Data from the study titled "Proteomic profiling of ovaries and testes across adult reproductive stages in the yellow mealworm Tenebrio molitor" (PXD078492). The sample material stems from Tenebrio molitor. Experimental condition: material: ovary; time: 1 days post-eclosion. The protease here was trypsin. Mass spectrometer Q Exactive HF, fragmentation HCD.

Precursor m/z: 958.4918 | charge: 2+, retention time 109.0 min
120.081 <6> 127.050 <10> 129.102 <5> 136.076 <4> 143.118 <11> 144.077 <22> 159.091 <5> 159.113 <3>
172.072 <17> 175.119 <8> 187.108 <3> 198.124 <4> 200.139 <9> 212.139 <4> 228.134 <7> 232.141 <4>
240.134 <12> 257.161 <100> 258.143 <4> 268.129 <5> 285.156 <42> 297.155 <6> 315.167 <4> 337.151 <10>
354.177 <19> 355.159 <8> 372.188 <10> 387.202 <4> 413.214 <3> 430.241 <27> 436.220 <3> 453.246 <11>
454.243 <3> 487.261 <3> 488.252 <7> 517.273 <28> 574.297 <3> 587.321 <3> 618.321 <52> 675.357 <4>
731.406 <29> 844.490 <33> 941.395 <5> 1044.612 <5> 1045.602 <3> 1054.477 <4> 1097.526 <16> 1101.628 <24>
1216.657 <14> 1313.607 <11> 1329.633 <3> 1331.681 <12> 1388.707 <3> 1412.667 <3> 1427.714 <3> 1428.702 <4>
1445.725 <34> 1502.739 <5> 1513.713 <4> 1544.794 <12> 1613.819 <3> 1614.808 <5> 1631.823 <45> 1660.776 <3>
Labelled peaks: 175.119: y1 +R; 232.141: y2 +G; 430.241: y4 +PT; 517.273: y5 +S; 618.321: y6 +T; 731.406: y7 +I; 844.490: y8 +L; 1044.612: y10 +SI; 1101.628: y11 +G; 1216.657: y12 +D; 1331.681: y13 +D; 1445.725: y14 +N; 1544.794: y15 +V; 1631.823: y16 +S; 172.072: b1 +[Carbamidomethyl]-N; 285.156: b2 +I; 372.188: b3 +S; 413.214: y4-NH3; 1427.714: y14-H2O; 1428.702: y14-NH3; 1613.819: y16-H2O; 1614.808: y16-NH3; 268.129: b2-NH3; 354.177: b3-H2O; 355.159: b3-NH3; 453.246: b4-H2O; 941.395: b9-H2O; 1054.477: b10-H2O; 144.077: a1; 257.161: a2; 159.113: internal SV-CO; 187.108: internal SV
Possible peptides: {"[Carbamidomethyl]-NISVNDDGSILITSPTGR": "80%"}